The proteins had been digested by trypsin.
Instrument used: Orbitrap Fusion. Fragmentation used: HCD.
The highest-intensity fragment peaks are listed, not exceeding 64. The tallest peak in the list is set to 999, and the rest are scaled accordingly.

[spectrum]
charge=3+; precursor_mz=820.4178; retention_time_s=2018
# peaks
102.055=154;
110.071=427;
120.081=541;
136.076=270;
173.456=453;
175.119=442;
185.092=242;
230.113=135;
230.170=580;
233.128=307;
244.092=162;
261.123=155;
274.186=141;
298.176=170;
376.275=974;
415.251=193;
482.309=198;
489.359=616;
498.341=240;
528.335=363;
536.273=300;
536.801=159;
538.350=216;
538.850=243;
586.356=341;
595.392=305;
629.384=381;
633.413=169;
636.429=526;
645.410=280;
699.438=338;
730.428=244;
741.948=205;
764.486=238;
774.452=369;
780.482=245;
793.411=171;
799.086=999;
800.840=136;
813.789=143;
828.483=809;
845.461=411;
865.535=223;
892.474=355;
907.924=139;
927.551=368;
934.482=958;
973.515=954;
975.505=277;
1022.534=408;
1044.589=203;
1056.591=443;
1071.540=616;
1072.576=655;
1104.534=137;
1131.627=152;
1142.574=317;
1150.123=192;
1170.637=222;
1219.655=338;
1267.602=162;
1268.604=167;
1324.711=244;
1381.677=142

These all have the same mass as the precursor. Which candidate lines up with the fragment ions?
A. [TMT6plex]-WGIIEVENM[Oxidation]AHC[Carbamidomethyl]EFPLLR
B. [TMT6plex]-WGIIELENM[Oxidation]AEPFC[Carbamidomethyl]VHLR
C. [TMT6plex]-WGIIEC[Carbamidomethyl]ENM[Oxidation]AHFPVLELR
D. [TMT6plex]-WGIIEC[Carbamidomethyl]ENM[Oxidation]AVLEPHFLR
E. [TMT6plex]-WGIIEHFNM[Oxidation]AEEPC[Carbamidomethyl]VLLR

Option A. Count of matched b and y ions: 15 for A, 4 for B, 4 for C, 4 for D and 4 for E.

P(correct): 99%
Assignments: 175.119: y1+ | 498.341: y4+ | 645.410: y5+ | 774.452: y6+ | 934.482: y7+ | 1071.540: y8+ | 536.273: y8++ | 1142.574: y9+ | 586.356: b3+ | 699.438: b4+ | 828.483: b5+ | 927.551: b6+ | 1056.591: b7+ | 1170.637: b8+ | 907.924: b13++ | 1324.711: b10-CH4SO+ | 799.086: p-CH4SO+++ | 102.055: imm(E) | 110.071: imm(H) | 120.081: imm(F) | 230.170: whole tag